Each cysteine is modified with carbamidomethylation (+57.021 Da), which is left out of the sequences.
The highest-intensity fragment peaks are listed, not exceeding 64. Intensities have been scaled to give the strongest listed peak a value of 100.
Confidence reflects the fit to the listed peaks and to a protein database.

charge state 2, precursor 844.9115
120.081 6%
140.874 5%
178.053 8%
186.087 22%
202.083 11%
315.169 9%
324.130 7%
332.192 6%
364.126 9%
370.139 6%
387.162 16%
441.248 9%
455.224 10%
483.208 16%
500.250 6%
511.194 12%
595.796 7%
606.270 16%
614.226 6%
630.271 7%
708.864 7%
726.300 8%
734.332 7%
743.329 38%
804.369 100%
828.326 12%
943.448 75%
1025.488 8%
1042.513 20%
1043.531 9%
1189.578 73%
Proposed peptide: ANSNIFVSIHCNANK - very strong, 99%
PTMs: only the fixed ones | Calculated mass: 1687.8100 Da | Precursor error: -0.9 ppm | Explained intensity: 59% | Cleavages seen: 9 of 14 | Neutral mass: 1687.808 Da | Order taken from the database: A1-N2, S8-I9, C11-N12, A13-K15
Peak labels: y3+ 332.19, y5+ 606.27, y6+ 743.33, y8+ 943.45, y9+ 1042.51, y10+ 1189.58, y12++ 708.86, b2+ 186.09, b4+ 387.16, b5+ 500.25, y3-NH3+ 315.17, y6-NH3+ 726.30, y9-NH3+ 1025.49, b4-NH3+ 370.14, int NS 202.08, Imm-F 120.08

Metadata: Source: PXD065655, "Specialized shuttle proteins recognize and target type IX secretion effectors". The sample originates from Flavobacterium johnsoniae. Recorded for this sample: strain: CJ1827 (streptomycin-resistant derivative of ATCC 17061); material: cell lysate; medium: Casitone Yeast Extract (CYE); extract: anti-GFP co-immunoprecipitation after DSSO cross-linking. Digestion: trypsin. Instrument: Q Exactive Plus. The peak lists were processed by MaxQuant, which moves fragments of known charge to their 1+ m/z.